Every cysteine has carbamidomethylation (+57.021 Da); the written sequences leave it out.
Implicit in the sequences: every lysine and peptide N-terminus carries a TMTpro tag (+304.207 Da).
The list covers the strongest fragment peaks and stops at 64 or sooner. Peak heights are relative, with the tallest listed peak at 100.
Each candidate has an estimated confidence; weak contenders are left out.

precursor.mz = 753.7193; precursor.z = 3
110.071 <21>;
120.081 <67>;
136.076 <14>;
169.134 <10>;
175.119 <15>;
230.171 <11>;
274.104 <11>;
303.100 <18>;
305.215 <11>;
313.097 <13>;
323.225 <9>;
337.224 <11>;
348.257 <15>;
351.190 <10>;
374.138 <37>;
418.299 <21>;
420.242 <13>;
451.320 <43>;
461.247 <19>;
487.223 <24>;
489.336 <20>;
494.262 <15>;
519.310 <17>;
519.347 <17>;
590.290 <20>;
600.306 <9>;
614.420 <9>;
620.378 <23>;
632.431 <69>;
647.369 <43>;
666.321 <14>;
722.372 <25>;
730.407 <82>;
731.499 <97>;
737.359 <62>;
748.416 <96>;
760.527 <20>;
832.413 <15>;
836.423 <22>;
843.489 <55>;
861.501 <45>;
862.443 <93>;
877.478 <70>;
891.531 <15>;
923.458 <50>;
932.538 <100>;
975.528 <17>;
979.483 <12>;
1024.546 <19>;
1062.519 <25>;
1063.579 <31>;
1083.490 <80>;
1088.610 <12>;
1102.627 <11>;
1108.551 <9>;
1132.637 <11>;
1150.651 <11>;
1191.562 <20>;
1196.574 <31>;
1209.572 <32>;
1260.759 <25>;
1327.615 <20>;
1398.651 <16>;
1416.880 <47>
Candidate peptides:
#1 DVQTLAMLCSVFEAQSR	0.99
Mods: only the fixed ones
Calculated mass: 2258.1360 Da
Mass error: +0.0 ppm
Cleavages seen: 14 of 16
Measured neutral mass: 2258.136 Da
Fragment assignments:
120.081 → immonium F
175.119 → y1
305.215 → cleaved tag
420.242 → b1
461.247 → y4
519.310 → b2
590.290 → y5
647.369 → b3
730.407 → b4-18
737.359 → y6
748.416 → b4
836.423 → y7
843.489 → b5-18
861.501 → b5
923.458 → y8
932.538 → b6
1063.579 → b7
1083.490 → y9
1196.574 → y10
1327.615 → y11
1398.651 → y12

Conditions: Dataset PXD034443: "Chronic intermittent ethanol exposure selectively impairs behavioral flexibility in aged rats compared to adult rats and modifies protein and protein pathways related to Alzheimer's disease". The origin of the sample is Rattus norvegicus. Sample conditions: material: hippocampus; time: young adult (8 weeks old at start); tmt mix: ethanol gavage and water gavage rats; fraction: 11. Digest: trypsin. The experiment used Q Exactive HF as its mass spectrometer.